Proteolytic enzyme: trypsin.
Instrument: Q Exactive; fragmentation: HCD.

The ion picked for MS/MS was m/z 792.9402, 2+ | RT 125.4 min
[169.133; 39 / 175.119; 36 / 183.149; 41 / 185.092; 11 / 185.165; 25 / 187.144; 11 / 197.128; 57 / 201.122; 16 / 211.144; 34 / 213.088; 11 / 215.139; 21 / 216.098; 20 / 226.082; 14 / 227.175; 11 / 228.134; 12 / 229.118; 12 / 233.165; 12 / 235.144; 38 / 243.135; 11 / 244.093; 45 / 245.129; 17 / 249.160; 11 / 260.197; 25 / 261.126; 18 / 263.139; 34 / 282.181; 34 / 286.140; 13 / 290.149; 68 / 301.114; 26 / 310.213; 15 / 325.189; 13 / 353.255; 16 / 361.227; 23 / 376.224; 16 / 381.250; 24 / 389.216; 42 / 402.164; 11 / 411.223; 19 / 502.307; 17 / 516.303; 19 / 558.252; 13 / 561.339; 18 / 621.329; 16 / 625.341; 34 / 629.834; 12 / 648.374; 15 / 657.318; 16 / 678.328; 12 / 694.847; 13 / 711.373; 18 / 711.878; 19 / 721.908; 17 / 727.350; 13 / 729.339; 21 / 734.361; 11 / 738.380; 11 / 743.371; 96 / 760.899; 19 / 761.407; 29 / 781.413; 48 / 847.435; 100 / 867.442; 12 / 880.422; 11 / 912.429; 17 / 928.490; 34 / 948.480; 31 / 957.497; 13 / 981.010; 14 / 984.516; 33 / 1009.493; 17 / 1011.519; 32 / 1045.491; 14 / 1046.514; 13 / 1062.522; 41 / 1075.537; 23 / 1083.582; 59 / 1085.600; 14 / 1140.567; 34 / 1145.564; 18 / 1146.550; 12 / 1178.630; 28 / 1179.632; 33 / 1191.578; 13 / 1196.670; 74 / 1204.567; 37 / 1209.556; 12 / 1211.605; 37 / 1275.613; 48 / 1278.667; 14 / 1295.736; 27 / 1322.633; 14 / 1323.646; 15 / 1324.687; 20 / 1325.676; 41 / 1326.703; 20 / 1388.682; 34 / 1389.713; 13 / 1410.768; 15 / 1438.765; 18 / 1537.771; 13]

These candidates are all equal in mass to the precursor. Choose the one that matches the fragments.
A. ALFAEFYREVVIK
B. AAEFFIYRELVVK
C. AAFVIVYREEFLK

Option C. Series b and y, matched ions: 3 for A, 2 for B and 14 for C.

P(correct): 99%
What each peak is: 260.197 [y2], 290.149 [b3], 376.224 [int. IVY], 389.216 [b4], 411.223 [y6++], 502.307 [b5], 648.374 [y10++], 711.373 [b12-NH3++], 711.878 [b12-NH3++ M+1], 721.908 [y11++], 984.516 [y7], 1083.582 [y8], 1178.630 [b10], 1179.632 [y9-NH3], 1196.670 [y9], 1295.736 [y10], 1325.676 [b11], 1438.765 [b12]